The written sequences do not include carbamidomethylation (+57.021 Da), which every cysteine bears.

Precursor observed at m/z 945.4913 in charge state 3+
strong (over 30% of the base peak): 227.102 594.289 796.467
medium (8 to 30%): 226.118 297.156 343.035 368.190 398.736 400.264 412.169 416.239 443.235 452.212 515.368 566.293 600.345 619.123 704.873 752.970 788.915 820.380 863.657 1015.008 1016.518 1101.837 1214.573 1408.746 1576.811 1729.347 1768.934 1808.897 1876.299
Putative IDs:
* IVPEPQAAPEPEPAPESDALPVAEPRK	60%
* another sequence or form	40%
Peak annotations: y3 +PRK at 400.264, y5 +AE at 600.345, y7 +PV at 796.467, y7++ at 398.736, y13 at 1408.746, y13++ at 704.873, y15 +PA at 1576.811, y15++ at 788.915, y19++ at 1015.008, internal PQA at 297.156, internal PQAA at 368.190, internal PEPQ at 452.212, internal PEPQAA at 594.289

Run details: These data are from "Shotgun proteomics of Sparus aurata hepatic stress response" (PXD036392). Biological source: Sparus aurata. Sample conditions: material: liver; trial: overcrowding; time: 54 days. Peptides were produced with trypsin as the protease. Spectra from Q Exactive.